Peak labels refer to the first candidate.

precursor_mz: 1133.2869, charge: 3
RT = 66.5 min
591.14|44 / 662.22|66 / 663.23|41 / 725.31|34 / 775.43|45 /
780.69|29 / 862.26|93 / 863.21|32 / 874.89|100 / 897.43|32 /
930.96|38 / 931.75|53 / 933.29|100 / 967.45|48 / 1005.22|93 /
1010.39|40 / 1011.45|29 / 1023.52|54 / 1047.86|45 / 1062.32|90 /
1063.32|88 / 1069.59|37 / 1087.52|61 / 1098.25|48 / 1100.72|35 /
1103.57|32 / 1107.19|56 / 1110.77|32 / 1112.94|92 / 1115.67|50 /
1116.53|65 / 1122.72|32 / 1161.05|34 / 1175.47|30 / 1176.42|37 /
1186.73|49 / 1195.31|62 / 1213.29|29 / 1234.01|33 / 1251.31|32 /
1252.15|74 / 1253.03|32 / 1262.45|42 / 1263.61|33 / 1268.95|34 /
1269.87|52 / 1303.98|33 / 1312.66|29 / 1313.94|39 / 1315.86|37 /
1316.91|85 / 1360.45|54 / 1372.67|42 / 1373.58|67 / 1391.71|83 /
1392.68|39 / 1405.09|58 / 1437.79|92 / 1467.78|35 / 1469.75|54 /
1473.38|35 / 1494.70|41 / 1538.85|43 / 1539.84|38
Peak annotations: 591.14 y5+, 662.22 y6+ +A, 775.43 y7+ +L, 862.26 y8+ +S, 933.29 y9+ +A, 1062.32 y10+ +E, 1175.47 y11+ +L, 1262.45 y12+ +S, 930.96 y15++ +LK[TMT6plex]Q, 1087.52 y18++ +QLA, 1251.31 y21++ +LQS, 1315.86 y22++ +E, 897.43 b8+, 1010.39 b9+ +L, 1268.95 b21++, 1312.66 b22++ +S, 863.21 y8+ isotope, 1011.45 b9+ isotope, 1263.61 y12+ isotope
Call: NVQALEIELQSQLALK[TMT6plex]QSLEASLAETEGR
Est. probability: 99%
Mods: a TMT 6/10/11-plex tag on K16
Error: +2.5 ppm
Matched intensity: 28%
Organism: Homo sapiens
Precursor neutral mass: 3396.839 Da
Order taken from the database: N1-I7, Q10-S11, Q12-A14, L15-Q17, E25-R29

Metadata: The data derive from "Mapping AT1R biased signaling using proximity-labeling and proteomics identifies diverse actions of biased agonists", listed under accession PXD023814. Sample species: Homo sapiens. Sample details: material: cells (streptavidin-enriched proximity-labeled proteins); genotype: doxycycline-inducible AT1R-APEX overexpression; extract: biotin-streptavidin enrichment; method: TMT multiplexed labeling, Orbitrap. Proteins were digested with trypsin. Frag. method: CID. Fragment tolerance: 0.5 m/z.